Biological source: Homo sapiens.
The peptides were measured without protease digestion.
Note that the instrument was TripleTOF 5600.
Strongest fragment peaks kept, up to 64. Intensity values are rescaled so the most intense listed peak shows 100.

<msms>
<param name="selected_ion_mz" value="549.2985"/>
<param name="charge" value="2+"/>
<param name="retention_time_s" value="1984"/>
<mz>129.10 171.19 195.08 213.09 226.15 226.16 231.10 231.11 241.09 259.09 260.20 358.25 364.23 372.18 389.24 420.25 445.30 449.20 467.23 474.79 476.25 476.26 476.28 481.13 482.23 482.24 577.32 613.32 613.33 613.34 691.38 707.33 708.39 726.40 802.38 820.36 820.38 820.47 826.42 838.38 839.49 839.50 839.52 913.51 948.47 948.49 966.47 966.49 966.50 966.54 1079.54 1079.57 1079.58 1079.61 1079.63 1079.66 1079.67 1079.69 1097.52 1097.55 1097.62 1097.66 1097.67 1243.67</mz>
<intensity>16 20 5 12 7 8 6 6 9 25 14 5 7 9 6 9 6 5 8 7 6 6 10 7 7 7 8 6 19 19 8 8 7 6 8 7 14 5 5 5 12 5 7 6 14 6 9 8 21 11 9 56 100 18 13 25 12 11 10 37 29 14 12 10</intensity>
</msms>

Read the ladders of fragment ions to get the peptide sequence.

The neutral mass calculated from the precursor m/z 549.2985 and charge 2+ is 1096.582 Da.

y ladder as read from the C-terminus, with water plus a proton (19.018) as the base:
y2 260.20: +241.18 = a gap, perhaps K + L/I
y3 389.24: +129.04 = E
y4 476.28: +87.04 = S
y5 613.33: +137.05 = H
y6 726.40: +113.07 = L/I
y7 839.50: +113.10 = L/I
From: last y ion; to: whole peptide (MH+); difference: 258.09 = a mass that would fit E + E

b series, reading in from the N-terminus, initial value a proton (1.007):
b2 259.09: +258.08 = a mass that would fit E + E
b3 372.18: +113.09 = L/I
b 838.38: +466.20 = a gap (residues unknown)
b 966.49: +128.11 = K
Going from the last b ion to the whole peptide (MH+ minus water): 113.09 = L/I

Partial sequence: [258.08 Da]LLHSEKL. L stands for leucine or isoleucine, which have the same mass.

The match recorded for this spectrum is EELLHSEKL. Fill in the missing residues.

EE accounts for the 258.08 gap (calc. 258.085).
The whole peptide comes to 1096.576 Da, against 1096.582 measured.

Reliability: 99%
Interpreted peaks: 260.20 is y2, 389.24 is y3, 476.28 is y4, 613.33 is y5, 726.40 is y6, 839.50 is y7, 420.25 is y7^2, 259.09 is b2, 372.18 is b3, 838.38 is b7, 966.49 is b8, 708.39 is y6-H2O, 476.26 is y8-NH3^2, 241.09 is b2-H2O, 820.38 is b7-H2O, 948.49 is b8-H2O, 231.10 is a2, 364.23 is internal LLH, 482.24 is internal HSEK